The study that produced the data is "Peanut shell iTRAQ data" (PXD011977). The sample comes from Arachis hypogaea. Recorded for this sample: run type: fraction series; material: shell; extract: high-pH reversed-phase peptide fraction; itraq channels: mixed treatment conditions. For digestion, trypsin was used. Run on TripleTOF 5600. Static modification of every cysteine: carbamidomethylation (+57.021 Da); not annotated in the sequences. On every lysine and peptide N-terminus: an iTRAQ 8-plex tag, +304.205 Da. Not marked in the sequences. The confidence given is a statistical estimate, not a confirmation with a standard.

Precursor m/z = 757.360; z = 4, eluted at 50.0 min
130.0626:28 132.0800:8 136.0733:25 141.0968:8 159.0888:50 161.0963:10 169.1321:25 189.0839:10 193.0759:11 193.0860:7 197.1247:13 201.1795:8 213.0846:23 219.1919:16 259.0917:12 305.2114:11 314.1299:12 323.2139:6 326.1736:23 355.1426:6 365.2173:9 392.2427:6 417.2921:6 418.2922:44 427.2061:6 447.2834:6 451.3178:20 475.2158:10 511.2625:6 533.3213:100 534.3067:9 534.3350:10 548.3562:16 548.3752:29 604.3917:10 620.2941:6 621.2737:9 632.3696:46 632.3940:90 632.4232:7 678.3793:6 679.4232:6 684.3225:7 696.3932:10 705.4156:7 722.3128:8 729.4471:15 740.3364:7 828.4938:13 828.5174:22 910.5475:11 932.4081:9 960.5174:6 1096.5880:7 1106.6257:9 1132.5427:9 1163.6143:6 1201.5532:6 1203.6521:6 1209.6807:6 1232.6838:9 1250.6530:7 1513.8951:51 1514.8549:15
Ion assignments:
932.4081 y9+
418.2922 b1+
533.3213 b2+
632.3940 b3+
729.4471 b4+
828.5174 b5+
1163.6143 b8+
1250.6530 b9+
604.3917 a3+
475.2158 internal-PVYD
136.0733 Imm-Y
159.0888 Imm-W
305.2114 cleaved tag
Peptide call: IDVPVYDGSWTEWGANPDTPVETSS
Probability correct: 0.90
Mods: only the fixed ones
Cleavages seen: 8 of 24
Observed mass: 3025.411 Da